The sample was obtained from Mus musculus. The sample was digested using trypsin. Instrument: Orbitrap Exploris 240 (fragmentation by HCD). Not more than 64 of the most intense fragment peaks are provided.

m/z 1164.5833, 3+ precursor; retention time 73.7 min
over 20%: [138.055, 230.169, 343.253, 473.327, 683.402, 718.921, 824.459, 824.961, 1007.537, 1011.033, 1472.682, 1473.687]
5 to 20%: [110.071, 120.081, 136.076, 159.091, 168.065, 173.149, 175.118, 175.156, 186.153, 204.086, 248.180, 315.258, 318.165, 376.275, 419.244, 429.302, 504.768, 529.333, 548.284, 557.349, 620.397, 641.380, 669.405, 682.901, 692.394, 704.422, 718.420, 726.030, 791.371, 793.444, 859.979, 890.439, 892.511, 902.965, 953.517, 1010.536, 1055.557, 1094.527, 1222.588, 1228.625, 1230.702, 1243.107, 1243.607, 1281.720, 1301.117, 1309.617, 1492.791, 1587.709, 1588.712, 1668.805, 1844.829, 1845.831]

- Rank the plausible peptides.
  [TMT6plex]-LWYTVDK[TMT6plex]APDAWDYSQGFVNEEMIR
Estimated confidence: 0.99
Close rivals: none in contention

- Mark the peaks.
  m/z 230.169: whole tag
m/z 824.961: b10^2+ 13C
m/z 343.253: b1
m/z 824.459: b10^2+
m/z 718.921: b8^2+ 13C
m/z 1007.537: b6
m/z 1473.687: y23-NH3^2+
m/z 1472.682: y12
m/z 683.402: b7^2+ 13C
m/z 1011.033: b13^2+ 13C
m/z 315.258: a1
m/z 175.118: y1
m/z 120.081: imm(F)
m/z 682.901: b7^2+
m/z 529.333: b2
m/z 718.420: b8^2+
m/z 692.394: b3
m/z 793.444: b4
m/z 1309.617: y11
m/z 1845.831: y15 13C
m/z 1010.536: b13^2+
m/z 136.076: imm(Y)
m/z 548.284: y4
m/z 890.439: y7
m/z 641.380: int(DK[TMT6plex]AP)
m/z 1094.527: y9
m/z 859.979: b11^2+
m/z 1844.829: y15
m/z 159.091: imm(W)
m/z 1588.712: y13 13C
m/z 791.371: y6
m/z 892.511: b5
m/z 419.244: y3
m/z 1222.588: y10
m/z 1587.709: y13
m/z 429.302: int(K[TMT6plex]A)
m/z 1243.107: y19^2+

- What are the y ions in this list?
  y1, y3, y4, y6, y7, y9, y10, y11, y12, y13, y15 and y19.

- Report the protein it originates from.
  NADH-cytochrome b5 reductase 3 (Cyb5r3, Q9DCN2), residues 235 to 259.